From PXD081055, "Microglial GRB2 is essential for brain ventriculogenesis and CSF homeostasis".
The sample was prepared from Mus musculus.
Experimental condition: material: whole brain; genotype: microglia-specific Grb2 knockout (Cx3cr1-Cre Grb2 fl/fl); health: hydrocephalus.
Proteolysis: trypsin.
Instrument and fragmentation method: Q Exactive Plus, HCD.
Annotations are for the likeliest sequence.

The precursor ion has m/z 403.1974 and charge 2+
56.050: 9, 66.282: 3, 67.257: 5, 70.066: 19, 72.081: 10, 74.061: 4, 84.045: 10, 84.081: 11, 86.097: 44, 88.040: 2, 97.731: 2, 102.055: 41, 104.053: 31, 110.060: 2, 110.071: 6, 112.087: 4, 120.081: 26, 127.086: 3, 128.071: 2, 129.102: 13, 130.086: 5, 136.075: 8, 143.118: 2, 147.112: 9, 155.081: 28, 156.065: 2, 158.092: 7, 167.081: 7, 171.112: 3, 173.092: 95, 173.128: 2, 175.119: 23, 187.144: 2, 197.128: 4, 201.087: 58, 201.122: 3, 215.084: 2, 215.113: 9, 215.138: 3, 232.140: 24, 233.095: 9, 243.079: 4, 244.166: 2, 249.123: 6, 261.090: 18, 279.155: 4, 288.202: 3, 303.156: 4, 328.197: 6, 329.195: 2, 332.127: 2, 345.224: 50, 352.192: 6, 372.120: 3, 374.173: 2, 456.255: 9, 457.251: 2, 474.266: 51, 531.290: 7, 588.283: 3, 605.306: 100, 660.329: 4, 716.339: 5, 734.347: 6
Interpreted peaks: y1 +R (175.119); y2 +G (232.140); y3 +I (345.224); y4 +E (474.266); y5 +M (605.306); y5++ (303.156); y6 +E (734.347); b2 +AE (201.087); b3 +M (332.127); y1-NH3 (158.092); y2-NH3 (215.113); y3-NH3 (328.197); y4-H2O (456.255); y5-NH3 (588.283); y6-H2O (716.339); a2 (173.092); IG-CO internal (143.118); IG internal (171.112); EM-CO internal (233.095); EM-H2O internal (243.079); EM internal (261.090); MEI internal (374.173); Imm-E-H2O (84.045); Imm-L/I (86.097); Imm-E (102.055); Imm-M (104.053); Imm-R-NH3 (112.087)
Shortlist:
1. AEMEIGR - 95%
2. AEMELGR - 5%
PTMs: none
Molecular formula: C32H56N10O12S
Calculated monoisotopic mass: 804.3800 Da
Error: +0.3 ppm
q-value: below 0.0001
Measured neutral mass: 804.380 Da